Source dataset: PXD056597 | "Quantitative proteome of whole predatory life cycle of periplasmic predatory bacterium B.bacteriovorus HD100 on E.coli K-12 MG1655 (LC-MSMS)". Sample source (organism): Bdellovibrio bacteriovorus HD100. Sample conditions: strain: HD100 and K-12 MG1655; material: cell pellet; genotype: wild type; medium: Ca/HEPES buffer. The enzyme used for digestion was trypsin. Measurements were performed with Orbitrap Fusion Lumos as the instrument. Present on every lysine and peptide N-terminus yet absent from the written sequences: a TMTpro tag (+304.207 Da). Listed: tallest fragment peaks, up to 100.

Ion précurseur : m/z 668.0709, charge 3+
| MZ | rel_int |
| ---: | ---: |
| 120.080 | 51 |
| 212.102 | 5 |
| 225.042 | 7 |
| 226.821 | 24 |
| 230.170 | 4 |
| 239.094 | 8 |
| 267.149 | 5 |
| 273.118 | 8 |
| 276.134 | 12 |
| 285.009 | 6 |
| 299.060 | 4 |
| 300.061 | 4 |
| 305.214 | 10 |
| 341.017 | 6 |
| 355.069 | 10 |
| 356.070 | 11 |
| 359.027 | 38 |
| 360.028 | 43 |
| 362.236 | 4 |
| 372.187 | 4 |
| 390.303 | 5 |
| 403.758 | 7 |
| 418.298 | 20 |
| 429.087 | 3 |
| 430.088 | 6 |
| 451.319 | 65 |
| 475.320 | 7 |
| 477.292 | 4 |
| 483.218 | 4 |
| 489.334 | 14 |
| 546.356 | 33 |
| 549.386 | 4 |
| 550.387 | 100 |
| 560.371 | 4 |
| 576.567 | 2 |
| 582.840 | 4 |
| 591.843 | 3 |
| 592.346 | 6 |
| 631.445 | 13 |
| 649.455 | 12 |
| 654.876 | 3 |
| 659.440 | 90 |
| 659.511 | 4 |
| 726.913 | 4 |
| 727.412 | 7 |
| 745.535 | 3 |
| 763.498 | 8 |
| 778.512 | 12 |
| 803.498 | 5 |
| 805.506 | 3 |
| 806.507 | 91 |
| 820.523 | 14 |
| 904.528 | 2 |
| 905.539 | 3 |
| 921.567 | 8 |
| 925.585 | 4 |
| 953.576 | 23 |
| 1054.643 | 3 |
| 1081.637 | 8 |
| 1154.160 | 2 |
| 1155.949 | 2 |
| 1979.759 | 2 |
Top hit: IAGLFFQTGNVVK
P(correct): 0.99
Mods: only the fixed ones | Formula: C82[13C]14H154N18[15N]4O23 | Calculated monoisotopic mass: 2001.1908 Da | Matched intensity: 69% | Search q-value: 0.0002 | Source protein: Tail-specific protease (prc, Q6MP94) | Order taken from the database: none
Annotated peaks: {"imm F": 120.080, "internal TGN": 273.118, "internal FQ": 276.134, "cleaved tag": 305.214, "internal TGNV": 372.187, "a1": 390.303, "b1": 418.298, "y1": 451.319, "b2": 489.334, "b3": 546.356, "y2": 550.387, "y3-H2O": 631.445, "y3": 649.455, "b4": 659.440, "y4": 763.498, "a5": 778.512, "y5-NH3": 803.498, "b5": 806.507, "y5": 820.523, "y6": 921.567, "a6": 925.585, "b6": 953.576, "b7": 1081.637}